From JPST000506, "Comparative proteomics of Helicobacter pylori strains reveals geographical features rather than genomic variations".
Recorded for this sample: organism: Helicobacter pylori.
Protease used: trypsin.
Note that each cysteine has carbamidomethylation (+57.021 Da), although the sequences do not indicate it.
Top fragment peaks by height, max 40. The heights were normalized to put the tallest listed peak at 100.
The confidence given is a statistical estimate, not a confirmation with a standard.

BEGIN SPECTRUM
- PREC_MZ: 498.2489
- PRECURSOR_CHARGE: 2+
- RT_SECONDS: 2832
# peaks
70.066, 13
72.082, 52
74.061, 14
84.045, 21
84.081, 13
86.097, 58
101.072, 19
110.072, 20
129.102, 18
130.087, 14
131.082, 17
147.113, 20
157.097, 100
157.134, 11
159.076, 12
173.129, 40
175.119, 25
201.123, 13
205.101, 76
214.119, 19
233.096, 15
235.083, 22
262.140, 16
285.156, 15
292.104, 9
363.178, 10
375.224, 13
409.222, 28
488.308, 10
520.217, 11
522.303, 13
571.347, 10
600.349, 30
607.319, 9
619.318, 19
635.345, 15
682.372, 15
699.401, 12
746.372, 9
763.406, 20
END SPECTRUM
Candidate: TMQM(ox)ILDK (very high)
Modified residues: oxidation on M4 | Elemental formula: C41H74N10O14S2 | Calculated monoisotopic mass: 994.4827 Da | Error: +0.5 ppm | Intensity explained: 43% | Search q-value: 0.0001 | Protein match: Chemotaxis protein CheV1 (cheV1, O24864) | Position in protein: 211-218 | Protein's organism: Helicobacter pylori
Peak labels: a1 (74.061), imm Q-NH3 (84.045), imm K-NH3 (84.081), imm L/I (86.097), imm Q (101.072), y1-H2O (129.102), y1-NH3 (130.087), y1 (147.113), a2 (205.101), b2 (233.096), y2 (262.140), y3 (375.224), y4 (488.308), y5-CH4SO (571.347), y5 (635.345), y6-CH4SO (699.401), y6-NH3 (746.372), y6 (763.406)